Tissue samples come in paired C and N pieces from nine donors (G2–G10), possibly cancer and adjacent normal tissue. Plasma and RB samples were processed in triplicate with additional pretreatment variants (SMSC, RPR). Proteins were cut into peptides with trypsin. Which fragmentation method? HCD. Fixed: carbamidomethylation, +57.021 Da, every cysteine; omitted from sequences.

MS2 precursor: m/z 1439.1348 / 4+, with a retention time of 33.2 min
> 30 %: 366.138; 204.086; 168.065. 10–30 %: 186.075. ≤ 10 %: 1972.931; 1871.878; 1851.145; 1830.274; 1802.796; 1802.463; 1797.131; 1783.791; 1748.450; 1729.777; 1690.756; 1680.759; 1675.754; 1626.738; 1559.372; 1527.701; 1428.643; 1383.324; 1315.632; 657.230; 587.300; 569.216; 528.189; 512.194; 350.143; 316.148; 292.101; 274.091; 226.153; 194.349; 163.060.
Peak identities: no assignments
Top candidate: none found
Observed mass: 5752.510 Da